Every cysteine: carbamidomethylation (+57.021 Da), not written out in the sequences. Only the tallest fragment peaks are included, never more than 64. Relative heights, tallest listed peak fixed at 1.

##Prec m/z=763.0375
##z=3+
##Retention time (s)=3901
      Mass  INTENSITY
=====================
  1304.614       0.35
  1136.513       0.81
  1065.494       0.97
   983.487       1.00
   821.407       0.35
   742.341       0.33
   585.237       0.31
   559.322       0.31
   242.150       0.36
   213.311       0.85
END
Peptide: LQAAERGEQPAADEFDEALAR - strong
Mods: none | Formula: C96H151N29O36 | Mass error: +1.3 ppm | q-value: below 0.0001 | Precursor neutral mass: 2286.091 Da
Peak identities: b_9+ at 983.487, y_9+ at 1065.494, y_10+ at 1136.513, b_2+ at 242.150, y_7+ at 821.407, y_12+ at 1304.614, y_5+ at 559.322

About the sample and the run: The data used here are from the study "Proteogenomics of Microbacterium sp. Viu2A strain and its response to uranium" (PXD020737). Source species: Microbacterium sp. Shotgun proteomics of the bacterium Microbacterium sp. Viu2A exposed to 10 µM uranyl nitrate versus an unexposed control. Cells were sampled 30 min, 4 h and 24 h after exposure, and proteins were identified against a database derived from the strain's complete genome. Recorded for this sample: strain: Viu2A. Protein cleavage by trypsin. The instrument used was Q Exactive HF.